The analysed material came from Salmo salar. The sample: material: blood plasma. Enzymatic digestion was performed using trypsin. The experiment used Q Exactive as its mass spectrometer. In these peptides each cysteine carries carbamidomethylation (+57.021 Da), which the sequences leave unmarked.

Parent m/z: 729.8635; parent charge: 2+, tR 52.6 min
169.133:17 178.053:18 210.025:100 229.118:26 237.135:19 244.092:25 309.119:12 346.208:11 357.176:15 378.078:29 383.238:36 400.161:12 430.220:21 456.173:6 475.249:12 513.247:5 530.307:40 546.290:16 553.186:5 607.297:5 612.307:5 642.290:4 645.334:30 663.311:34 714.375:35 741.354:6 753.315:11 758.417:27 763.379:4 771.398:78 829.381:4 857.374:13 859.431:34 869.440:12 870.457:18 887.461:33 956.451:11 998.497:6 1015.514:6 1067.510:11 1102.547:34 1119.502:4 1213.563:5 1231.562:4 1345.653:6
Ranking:
1. IDQSQEIDFHVK, 99%
Modified residues: none
Monoisotopic mass: 1457.7151 Da
Precursor error: -1.8 ppm
Explained intensity: 33%
Bond coverage: 8 of 11
Source protein: Inter-alpha-trypsin inhibitor heavy chain H3 isoform X1 (LOC106583443, A0A1S3P657)
Measured neutral mass: 1457.712 Da
Fragment ions: y4 at 530.307 | y3 at 383.238 | y9 at 1102.547 | y7 at 887.461 | y5 at 645.334 | y6 at 758.417 | b2 at 229.118 | b3 at 357.176 | y7-H2O at 869.440 | int(DFH) at 400.161 | y8-NH3 at 998.497 | y8 at 1015.514 | int(IDFH) at 513.247 | y10-NH3²⁺ at 607.297